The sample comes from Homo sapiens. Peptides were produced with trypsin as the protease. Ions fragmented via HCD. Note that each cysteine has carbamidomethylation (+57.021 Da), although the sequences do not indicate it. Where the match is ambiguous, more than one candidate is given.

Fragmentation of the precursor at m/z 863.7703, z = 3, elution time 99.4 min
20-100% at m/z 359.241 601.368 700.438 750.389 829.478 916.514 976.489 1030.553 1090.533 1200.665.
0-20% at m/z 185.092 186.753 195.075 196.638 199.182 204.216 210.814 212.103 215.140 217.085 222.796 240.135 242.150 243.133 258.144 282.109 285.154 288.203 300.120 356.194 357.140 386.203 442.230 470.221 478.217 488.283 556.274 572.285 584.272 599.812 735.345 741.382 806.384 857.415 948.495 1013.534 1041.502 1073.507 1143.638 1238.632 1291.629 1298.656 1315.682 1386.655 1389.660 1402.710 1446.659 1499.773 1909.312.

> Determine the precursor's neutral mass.
The value is 2588.289 Da, the product of (m/z − 1.00728) and 3.

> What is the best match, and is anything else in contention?
1. KEQWYAGINPSDGINSEVLEAIR [99%]

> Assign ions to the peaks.
m/z 1030.553: y9
m/z 1090.533: b9
m/z 601.368: y5
m/z 916.514: y8
m/z 750.389: y14²⁺
m/z 1200.665: y11
m/z 700.438: y6
m/z 829.478: y7
m/z 976.489: b8
m/z 359.241: y3
m/z 488.283: y4
m/z 1315.682: y12
m/z 1013.534: y9-NH3
m/z 1499.773: y14
m/z 806.384: b6
m/z 735.345: b5
m/z 357.140: internal PSDG
m/z 1402.710: y13
m/z 1073.507: b9-NH3
m/z 300.120: internal PSD
m/z 1446.659: b13
m/z 1298.656: y12-NH3
m/z 741.382: y14-H2O²⁺
m/z 1143.638: y10
m/z 288.203: y2
m/z 572.285: b4
m/z 1389.660: b12
m/z 386.203: b3
m/z 242.150: internal AGI
m/z 584.272: internal PSDGIN
m/z 282.109: internal PSD-H2O
m/z 948.495: a8
m/z 356.194: internal AGIN
m/z 470.221: internal PSDGI
m/z 212.103: internal NP
m/z 215.140: internal LE-CO
m/z 285.154: internal GIN
m/z 185.092: b3-NH3²⁺
m/z 240.135: b2-H2O
m/z 258.144: b2
m/z 243.133: internal LE

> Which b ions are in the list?
b2, b3, b4, b5, b6, b8, b9, b12 and b13.

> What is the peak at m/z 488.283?
Assignment for m/z 488.283: y4, i.e. the last 4 residues (EAIR), charge 1+.

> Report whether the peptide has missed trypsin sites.
Yes, 1; the enzyme did not cut after K1.

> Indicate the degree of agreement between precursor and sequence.
Expected m/z 863.7696; deviation +0.8 ppm.